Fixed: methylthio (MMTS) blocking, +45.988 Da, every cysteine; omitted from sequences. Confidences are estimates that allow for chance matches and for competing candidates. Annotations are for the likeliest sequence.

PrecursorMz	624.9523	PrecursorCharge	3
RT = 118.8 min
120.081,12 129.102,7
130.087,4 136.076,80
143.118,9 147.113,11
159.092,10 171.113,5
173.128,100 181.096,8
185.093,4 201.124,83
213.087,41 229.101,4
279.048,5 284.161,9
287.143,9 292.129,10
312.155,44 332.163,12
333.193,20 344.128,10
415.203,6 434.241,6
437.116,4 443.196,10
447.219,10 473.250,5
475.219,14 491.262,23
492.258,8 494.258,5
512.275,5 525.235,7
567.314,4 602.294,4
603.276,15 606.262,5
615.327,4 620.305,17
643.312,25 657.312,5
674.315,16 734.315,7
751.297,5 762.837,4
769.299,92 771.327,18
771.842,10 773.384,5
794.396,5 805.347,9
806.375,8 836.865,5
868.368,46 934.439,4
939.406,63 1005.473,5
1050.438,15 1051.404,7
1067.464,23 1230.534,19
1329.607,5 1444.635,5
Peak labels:
m/z 147.11: y1
m/z 333.19: y2
m/z 434.24: y3
m/z 491.26: y4
m/z 620.31: y5
m/z 769.30: y6
m/z 868.37: y7
m/z 939.41: y8
m/z 1067.46: y9
m/z 1230.53: y10
m/z 1329.61: y11
m/z 1444.64: y12
m/z 836.87: y14^2
m/z 201.12: b2
m/z 332.16: b3
m/z 643.31: b6
m/z 806.38: b7
m/z 934.44: b8
m/z 1005.47: b9
m/z 129.10: y1-H2O
m/z 130.09: y1-NH3
m/z 473.25: y4-H2O
m/z 602.29: y5-H2O
m/z 603.28: y5-NH3
m/z 751.30: y6-H2O
m/z 1050.44: y9-NH3
m/z 525.24: y9-H2O^2
m/z 762.84: y13-NH3^2
m/z 173.13: a2
m/z 143.12: internal AV-CO
m/z 171.11: internal AV
m/z 185.09: internal PD-CO
m/z 213.09: internal PD
m/z 229.10: internal MP
m/z 279.05: internal CE
m/z 292.13: internal YQ
m/z 312.16: internal PDV
m/z 344.13: internal MPD
m/z 437.12: internal CEGT
m/z 443.20: internal MPDV
m/z 475.22: internal PDVY
m/z 674.32: internal PDVYQA
m/z 136.08: Y immonium
m/z 159.09: W immonium
Best match: SLMPDVYQAVCEGTWK [very strong, 99%]
Mods: only the fixed ones; Calculated mass: 1871.8256 Da; Precursor error: +5.0 ppm; Taxon: Rattus norvegicus; Order taken from the database: S1-L2

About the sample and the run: Origin (species): Rattus norvegicus. The digestion used trypsin. Acquisition: HCD on Orbitrap Exploris 480.